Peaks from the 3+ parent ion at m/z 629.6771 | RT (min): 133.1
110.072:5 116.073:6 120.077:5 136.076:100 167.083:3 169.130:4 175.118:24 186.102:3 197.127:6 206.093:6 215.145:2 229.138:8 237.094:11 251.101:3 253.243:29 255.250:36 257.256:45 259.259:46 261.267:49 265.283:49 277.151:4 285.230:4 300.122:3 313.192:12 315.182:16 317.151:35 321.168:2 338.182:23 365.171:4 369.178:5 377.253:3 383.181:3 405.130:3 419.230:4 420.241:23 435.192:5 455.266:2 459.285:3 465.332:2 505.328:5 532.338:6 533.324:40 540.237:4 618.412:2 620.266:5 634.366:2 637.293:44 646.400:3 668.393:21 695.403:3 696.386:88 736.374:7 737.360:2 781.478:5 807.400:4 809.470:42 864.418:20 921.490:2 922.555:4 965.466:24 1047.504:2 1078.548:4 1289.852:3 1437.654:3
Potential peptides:
#1 [TMTpro]-DLYIITGAVPSDYR (99%)
PTMs: a TMTpro tag on the N-terminus; Calculated mass: 1886.0110 Da; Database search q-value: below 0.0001; Neutral mass: 1886.009 Da; Order not fixed by the main ion series: A8-V9, S11-D12
Marked peaks: y1 at 175.118; y2 at 338.182; y4 at 540.237; y5 at 637.293; y7 at 807.400; y8 at 864.418; y9 at 965.466; y10 at 1078.548; b1 at 420.241; b2 at 533.324; b3 at 696.386; b4 at 809.470; b5 at 922.555; y5-NH3 at 620.266; a2 at 505.328; a3 at 668.393; a4 at 781.478; internal-VP at 197.127; Y immonium at 136.076

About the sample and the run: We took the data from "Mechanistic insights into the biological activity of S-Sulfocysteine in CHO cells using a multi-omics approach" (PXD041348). Source species: Cricetulus griseus. Experimental condition: run type: fraction series; strain: CHO-K1 GS; material: cells; extract: tryptic peptides, high pH reversed-phase fraction; fraction: fraction 3. Protease: trypsin. Measured on timsTOF Pro.